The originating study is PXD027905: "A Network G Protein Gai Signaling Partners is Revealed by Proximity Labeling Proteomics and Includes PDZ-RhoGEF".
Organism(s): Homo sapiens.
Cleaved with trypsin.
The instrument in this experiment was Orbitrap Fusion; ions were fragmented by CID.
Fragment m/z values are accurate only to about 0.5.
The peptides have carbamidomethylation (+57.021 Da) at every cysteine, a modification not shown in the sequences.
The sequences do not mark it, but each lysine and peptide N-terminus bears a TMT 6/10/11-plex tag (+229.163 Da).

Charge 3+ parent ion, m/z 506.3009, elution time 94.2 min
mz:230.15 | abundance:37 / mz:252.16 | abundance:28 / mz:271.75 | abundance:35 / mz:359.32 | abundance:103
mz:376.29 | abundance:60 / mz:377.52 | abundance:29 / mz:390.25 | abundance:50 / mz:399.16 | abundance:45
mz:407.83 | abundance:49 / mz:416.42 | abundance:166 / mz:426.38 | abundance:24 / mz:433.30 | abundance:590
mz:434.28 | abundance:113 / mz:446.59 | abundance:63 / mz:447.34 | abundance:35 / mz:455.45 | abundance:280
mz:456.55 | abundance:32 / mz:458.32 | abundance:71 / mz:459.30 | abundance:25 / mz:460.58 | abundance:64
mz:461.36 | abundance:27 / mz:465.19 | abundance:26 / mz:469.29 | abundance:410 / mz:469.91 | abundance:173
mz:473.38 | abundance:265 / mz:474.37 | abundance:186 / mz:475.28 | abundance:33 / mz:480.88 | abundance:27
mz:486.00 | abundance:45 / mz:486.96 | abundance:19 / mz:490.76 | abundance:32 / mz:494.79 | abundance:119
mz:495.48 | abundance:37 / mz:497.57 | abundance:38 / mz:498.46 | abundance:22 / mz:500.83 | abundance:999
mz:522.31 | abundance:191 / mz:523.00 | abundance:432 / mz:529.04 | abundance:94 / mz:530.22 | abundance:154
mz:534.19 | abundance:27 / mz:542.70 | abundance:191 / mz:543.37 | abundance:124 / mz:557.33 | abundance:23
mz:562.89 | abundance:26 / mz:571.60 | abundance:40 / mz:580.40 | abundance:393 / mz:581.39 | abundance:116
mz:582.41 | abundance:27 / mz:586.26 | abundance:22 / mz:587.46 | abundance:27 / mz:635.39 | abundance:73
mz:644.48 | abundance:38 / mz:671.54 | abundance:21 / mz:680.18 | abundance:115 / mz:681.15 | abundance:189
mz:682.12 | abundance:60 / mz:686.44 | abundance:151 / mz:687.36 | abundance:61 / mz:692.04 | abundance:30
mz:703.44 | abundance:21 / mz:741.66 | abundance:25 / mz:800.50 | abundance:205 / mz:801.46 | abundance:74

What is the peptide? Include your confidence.
TILENHFGK (0.98)

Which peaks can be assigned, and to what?
359.32: y4 2+ or y1-NH3
376.29: y1
416.42: y5 2+ or a2
433.30: y2
434.28: y2 isotope
469.29: b6 2+
480.88: y6 2+
542.70: b7 2+
557.33: b3
580.40: y3
581.39: y3 isotope
686.44: b4
687.36: b4 isotope
800.50: b5
801.46: b5 isotope

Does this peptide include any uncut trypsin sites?
Count: 0.

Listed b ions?
b3, b4, b5, b6 and b7.

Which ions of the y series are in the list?
y1, y2, y3 and y6.